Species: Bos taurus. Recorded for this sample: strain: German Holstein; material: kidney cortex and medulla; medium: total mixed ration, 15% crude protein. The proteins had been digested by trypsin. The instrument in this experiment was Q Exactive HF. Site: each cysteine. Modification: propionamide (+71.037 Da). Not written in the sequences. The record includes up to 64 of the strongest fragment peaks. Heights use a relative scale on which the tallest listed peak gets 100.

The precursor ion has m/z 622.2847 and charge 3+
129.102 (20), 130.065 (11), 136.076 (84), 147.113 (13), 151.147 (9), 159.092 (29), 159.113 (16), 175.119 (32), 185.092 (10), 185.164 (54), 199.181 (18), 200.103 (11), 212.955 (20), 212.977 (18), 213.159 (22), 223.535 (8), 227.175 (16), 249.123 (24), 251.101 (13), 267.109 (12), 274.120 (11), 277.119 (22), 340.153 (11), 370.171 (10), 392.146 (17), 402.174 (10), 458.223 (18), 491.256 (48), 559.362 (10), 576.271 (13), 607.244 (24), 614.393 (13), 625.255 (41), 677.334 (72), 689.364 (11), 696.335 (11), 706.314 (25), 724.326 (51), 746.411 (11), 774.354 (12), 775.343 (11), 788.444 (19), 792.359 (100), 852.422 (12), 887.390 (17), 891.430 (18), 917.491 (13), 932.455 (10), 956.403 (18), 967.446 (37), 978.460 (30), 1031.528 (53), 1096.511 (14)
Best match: EHTQEVYSVDWSQTR
Probability: 99%
Modifications: none; Monoisotopic mass: 1863.8388 Da; Precursor error: -3.5 ppm; Intensity explained: 55%; Cleavages seen: 9 of 14; From protein: Peroxin-7 (PEX7, A0AAA9T866); Location: 109-123; Stretches of unproven order: E1-H2, T3-E5, S12-T14
What each peak is: {"immonium Y": 136.08, "immonium W": 159.09, "y1": 175.12, "internal-YS": 251.10, "b2": 267.11, "internal-WS": 274.12, "internal-WSQ": 402.17, "internal-TQEV": 458.22, "y4": 491.26, "b5-H2O": 607.24, "b5": 625.26, "y5": 677.33, "b6-H2O": 706.31, "b6": 724.33, "y6-H2O": 774.35, "y6-NH3": 775.34, "y6": 792.36, "b7": 887.39, "y7": 891.43, "b8-H2O": 956.40, "y8": 978.46}
Probable co-eluting peptide: FEDYLNAESR/2 at m/z 622.28, with b2 277.12, b3 392.15, y5 576.27, y7 852.42, y8 967.45